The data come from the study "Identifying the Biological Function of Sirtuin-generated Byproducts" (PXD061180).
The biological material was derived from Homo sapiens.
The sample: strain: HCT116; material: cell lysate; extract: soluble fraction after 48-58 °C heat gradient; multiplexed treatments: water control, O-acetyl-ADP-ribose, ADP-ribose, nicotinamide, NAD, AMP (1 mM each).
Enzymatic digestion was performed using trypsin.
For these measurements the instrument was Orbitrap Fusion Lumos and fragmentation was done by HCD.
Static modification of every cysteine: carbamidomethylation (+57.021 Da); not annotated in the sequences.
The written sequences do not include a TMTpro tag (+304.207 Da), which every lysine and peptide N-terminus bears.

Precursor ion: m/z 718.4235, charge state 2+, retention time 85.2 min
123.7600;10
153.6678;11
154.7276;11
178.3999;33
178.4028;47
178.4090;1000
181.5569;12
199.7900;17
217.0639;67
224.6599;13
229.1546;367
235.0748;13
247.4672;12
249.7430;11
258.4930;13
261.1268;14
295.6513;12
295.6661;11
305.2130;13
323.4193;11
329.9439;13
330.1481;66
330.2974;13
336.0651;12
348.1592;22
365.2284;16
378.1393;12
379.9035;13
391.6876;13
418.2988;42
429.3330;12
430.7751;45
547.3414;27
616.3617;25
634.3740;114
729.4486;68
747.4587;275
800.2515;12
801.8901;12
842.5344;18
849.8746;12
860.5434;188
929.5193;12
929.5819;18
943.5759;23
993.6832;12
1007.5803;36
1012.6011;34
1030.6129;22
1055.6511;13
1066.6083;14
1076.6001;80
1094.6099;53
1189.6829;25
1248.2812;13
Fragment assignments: 229.1546 -> y2, 747.4587 -> b4, 860.5434 -> b5, 634.3740 -> b3, 1076.6001 -> b7-H2O, 729.4486 -> b4-H2O, 217.0639 -> int(M(ox)S-H2O), 330.1481 -> int(LM(ox)S-H2O), 1094.6099 -> b7, 418.2988 -> b1, 1007.5803 -> b6, 547.3414 -> b2, 616.3617 -> b3-H2O, 1189.6829 -> b8-H2O, 943.5759 -> b6-CH4SO, 348.1592 -> int(LM(ox)S), 1030.6129 -> b7-CH4SO, 842.5344 -> b5-H2O, 261.1268 -> int(LM(ox)), 1066.6083 -> a7, 235.0748 -> int(M(ox)S), 305.2130 -> tag ion
Suggested sequence: IESILM(ox)SLPL - 0.99
Error: -0.3 ppm
Intensity explained: 51%
Cleavages seen: 8 of 9
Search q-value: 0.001
Protein: Oxygen-dependent coproporphyrinogen-III oxidase, mitochondrial (CPOX, P36551)
Location: 414-423
Organism: Homo sapiens
Neutral mass: 1434.832 Da
Specificity: one end was not made by the enzyme
Stretches of unproven order: P9-L10